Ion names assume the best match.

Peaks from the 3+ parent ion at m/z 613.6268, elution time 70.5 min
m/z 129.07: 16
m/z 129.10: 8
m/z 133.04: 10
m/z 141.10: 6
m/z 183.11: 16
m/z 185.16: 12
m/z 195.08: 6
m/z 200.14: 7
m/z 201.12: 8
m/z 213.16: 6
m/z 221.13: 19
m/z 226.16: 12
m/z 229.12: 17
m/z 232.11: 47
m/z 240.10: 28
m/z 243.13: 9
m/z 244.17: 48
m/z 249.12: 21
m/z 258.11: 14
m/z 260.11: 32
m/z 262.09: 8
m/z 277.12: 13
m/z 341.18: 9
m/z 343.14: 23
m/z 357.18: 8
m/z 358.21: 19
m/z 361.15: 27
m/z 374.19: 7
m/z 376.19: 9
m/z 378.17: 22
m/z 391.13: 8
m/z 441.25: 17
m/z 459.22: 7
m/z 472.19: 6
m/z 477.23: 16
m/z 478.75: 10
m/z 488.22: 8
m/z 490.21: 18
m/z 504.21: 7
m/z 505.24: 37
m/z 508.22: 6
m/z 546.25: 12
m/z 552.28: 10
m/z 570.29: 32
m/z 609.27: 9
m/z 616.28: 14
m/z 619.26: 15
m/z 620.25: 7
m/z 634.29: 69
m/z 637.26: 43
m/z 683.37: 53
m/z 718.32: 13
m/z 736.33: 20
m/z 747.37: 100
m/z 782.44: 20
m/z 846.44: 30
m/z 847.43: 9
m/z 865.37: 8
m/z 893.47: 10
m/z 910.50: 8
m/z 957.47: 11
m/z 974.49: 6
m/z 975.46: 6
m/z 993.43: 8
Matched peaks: 244.17 = y2 | 358.21 = y3 | 505.24 = y4 | 634.29 = y5 | 747.37 = y6 | 374.19 = y6^2 | 846.44 = y7 | 974.49 = y8 | 260.11 = b2 | 361.15 = b3 | 508.22 = b4 | 637.26 = b5 | 736.33 = b6 | 865.37 = b7 | 993.43 = b8 | 129.10 = y1-H2O | 226.16 = y2-H2O | 341.18 = y3-NH3 | 441.25 = y4-CH4SO | 488.22 = y4-NH3 | 570.29 = y5-CH4SO | 616.28 = y5-H2O | 683.37 = y6-CH4SO | 782.44 = y7-CH4SO | 910.50 = y8-CH4SO | 957.47 = y8-NH3 | 478.75 = y8-H2O^2 | 343.14 = b3-H2O | 490.21 = b4-H2O | 619.26 = b5-H2O | 718.32 = b6-H2O | 133.04 = a1 | 232.11 = a2 | 609.27 = a5 | 183.11 = internal VT-H2O | 185.16 = internal VI-CO | 201.12 = internal VT | 213.16 = internal VI | 221.13 = internal TF-CO | 229.12 = internal EV | 240.10 = internal EQ-H2O | 243.13 = internal IE | 249.12 = internal TF | 258.11 = internal EQ | 262.09 = internal M(ox)N | 277.12 = internal FE | 357.18 = internal VEQ | 376.19 = internal FEV | 378.17 = internal TFE | 391.13 = internal EM(ox)N | 477.23 = internal VTFE | 504.21 = internal IEM(ox)N
Potential peptides:
1. C(cam)VTFEVEQVIEM(ox)NPK, confident, 99%
Chemical formula: C79H127N19O27S2 | Calculated monoisotopic mass: 1837.8590 Da | Precursor mass error: -0.2 ppm | Explained intensity: 91% | Bond coverage: 12 of 14 | Precursor neutral mass: 1837.859 Da | Order not shown by the fragments: C1-V2, P14-K15

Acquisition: The biological source of the sample is Dreissena polymorpha. Cleaved with trypsin. For these measurements the instrument was Q Exactive HF.